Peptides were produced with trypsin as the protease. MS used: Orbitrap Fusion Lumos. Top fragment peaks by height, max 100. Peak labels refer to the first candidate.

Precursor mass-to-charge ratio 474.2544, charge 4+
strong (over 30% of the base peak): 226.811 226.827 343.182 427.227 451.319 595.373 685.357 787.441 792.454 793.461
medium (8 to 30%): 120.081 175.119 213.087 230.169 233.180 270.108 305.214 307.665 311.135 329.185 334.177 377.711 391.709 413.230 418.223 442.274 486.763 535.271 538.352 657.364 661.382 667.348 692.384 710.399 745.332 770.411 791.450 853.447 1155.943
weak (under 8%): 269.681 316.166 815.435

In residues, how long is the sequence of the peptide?
13 residues in total.

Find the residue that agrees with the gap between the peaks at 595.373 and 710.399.
The gap is 115.026, which matches aspartate (D), residue mass 115.027.

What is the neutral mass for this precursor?
First m/z − 1.00728, then × 4: 1892.988 Da.

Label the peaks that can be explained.
| m/z | ion |
|---|---|
| 451.319 | y_1+ +K(tmtpro) |
| 538.352 | y_2+ +S |
| 269.681 | y_2++ |
| 595.373 | y_3+ +G |
| 710.399 | y_4+ +D |
| 442.274 | b_1+ +(tmtpro)-H |
| 307.665 | b_3++ +N(deam)G |
| 685.357 | b_4+ +A |
| 343.182 | b_4++ |
| 391.709 | b_5++ +P |
| 853.447 | b_6+ +A |
| 427.227 | b_6++ |
| 692.384 | y_4-H2O+ |
| 667.348 | b_4-H2O+ |
| 334.177 | b_4-H2O++ |
| 418.223 | b_6-H2O++ |
| 535.271 | b_8-H2O++ |
| 657.364 | a_4+ |
| 213.087 | internal PD |
| 270.108 | internal PDG |
| 316.166 | internal PAF |
| 120.081 | immonium F |
| 305.214 | cleaved tag |

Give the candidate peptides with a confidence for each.
(tmtpro)-HN(deam)GAPAFSPDGSK(tmtpro)
Certainty: probable

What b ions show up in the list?
b1, b3, b4, b5 and b6.

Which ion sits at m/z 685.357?
m/z 685.357 is b_4+: the first 4 residues (HNGA), charge 1+.

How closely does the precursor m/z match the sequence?
The error is +0.4 ppm relative to the theoretical m/z of 474.2542.

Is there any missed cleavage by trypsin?
None were missed.